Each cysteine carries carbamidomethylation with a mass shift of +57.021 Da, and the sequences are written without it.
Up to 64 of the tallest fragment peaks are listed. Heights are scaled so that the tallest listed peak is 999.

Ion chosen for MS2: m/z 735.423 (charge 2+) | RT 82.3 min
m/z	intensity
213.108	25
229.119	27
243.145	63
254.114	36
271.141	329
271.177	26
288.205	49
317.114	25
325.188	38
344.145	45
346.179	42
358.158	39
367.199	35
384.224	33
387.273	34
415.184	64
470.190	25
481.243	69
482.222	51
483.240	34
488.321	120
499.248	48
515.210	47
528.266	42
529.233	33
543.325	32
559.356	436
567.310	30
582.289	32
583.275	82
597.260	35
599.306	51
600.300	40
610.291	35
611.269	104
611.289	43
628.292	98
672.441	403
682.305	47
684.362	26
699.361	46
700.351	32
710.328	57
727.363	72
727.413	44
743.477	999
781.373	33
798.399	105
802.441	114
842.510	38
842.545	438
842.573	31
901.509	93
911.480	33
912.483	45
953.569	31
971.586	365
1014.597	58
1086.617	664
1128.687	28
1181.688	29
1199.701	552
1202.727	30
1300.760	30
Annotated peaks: 229.119: internal-LD, 243.145: a3, 254.114: b3-NH3, 271.141: b3, 271.177: y2-NH3, 288.205: y2, 344.145: internal-DEV, 367.199: b4-NH3, 384.224: b4, 387.273: y3, 415.184: internal-DEVA, 481.243: b5-H2O, 482.222: b5-NH3, 488.321: y4, 499.248: b5, 559.356: y5, 600.300: a6, 611.269: b6-NH3, 628.292: b6, 672.441: y6, 710.328: b7-NH3, 727.363: b7, 743.477: y7, 781.373: b8-NH3, 798.399: b8, 842.545: y8, 911.480: b9, 953.569: y9-H2O, 971.586: y9, 1086.617: y10, 1181.688: y11-H2O, 1199.701: y11
Peptide: NGVLDEVAIATVLR
Estimated confidence: 0.99
Mods: none
Elemental formula: C64H112N18O21
Calculated mass: 1468.8249 Da
Intensity explained: 80%
Backbone bonds with an ion: 10 of 13
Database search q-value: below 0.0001

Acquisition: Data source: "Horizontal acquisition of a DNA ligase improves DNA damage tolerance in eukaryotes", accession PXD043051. Organism of origin: Adineta vaga. Recorded for this sample: material: whole animal soluble protein extract. The protease here was trypsin. Spectra were acquired on timsTOF Pro.